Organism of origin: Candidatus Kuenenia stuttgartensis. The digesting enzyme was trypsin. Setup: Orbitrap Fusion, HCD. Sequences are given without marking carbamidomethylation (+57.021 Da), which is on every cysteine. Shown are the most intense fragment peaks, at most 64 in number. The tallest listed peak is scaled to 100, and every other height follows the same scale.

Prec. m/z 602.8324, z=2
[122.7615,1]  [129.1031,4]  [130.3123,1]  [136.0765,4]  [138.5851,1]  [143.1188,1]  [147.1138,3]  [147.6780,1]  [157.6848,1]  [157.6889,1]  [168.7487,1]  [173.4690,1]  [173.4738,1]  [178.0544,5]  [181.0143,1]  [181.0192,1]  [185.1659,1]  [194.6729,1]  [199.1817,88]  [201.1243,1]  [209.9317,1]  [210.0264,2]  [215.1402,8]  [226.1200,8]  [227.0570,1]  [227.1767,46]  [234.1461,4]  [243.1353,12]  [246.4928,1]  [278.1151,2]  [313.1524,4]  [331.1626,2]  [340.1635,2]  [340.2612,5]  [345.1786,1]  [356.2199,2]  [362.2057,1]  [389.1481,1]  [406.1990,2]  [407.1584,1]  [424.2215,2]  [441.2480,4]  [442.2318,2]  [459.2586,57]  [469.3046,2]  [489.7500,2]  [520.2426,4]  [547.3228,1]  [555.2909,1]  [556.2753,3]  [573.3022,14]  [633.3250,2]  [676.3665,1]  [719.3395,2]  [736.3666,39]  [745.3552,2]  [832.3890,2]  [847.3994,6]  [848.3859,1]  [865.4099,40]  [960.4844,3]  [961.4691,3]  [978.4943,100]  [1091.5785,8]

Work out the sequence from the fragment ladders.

Charge 2+ and m/z 602.8324 put the neutral mass of the precursor at 1203.650 Da.

We read the y series from the C-terminus, starting from water plus a proton (19.018):
y1 147.1138: +128.0960 = K
y2 234.1461: +87.0323 = S
y3 362.2057: +128.0596 = Q
y4 459.2586: +97.0529 = P
y5 573.3022: +114.0436 = N
y6 736.3666: +163.0644 = Y
y7 865.4099: +129.0433 = E
y8 978.4943: +113.0844 = L/I
y9 1091.5785: +113.0842 = L/I
From: last y ion; to: whole peptide (MH+); difference: 113.08 = L/I

Start at 1.007 (a proton) and follow the b series from the N-terminus:
b2 227.1767: +226.1694 = a gap consistent with L/I + L/I
b3 340.2612: +113.0845 = L/I
b4 469.3046: +129.0434 = E

Matched to IILEYNPQSK, 1203.650 Da calc. The ladders do not distinguish L from I.

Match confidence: near certain
Labelled peaks: y(1)-H2O (129.1031), immonium Y (136.0765), y(1) (147.1138), a(2) (199.1817), int(LE-CO) (215.1402), int(PQ) (226.1200), b(2) (227.1767), y(2) (234.1461), int(LE) (243.1353), int(YN) (278.1151), int(PQS) (313.1524), int(NPQ) (340.1635), b(3) (340.2612), y(3)-NH3 (345.1786), int(ILE) (356.2199), y(3) (362.2057), int(EYN-H2O) (389.1481), int(LEY) (406.1990), int(EYN) (407.1584), y(4)-H2O (441.2480), y(4)-NH3 (442.2318), y(4) (459.2586), b(4) (469.3046), y(8)++ (489.7500), int(LEYN) (520.2426), y(5)-H2O (555.2909), y(5)-NH3 (556.2753), y(5) (573.3022), y(6)-NH3 (719.3395), y(6) (736.3666), y(7)-H2O (847.3994), y(7)-NH3 (848.3859), y(7) (865.4099), y(8)-H2O (960.4844), y(8)-NH3 (961.4691), y(8) (978.4943), y(9) (1091.5785)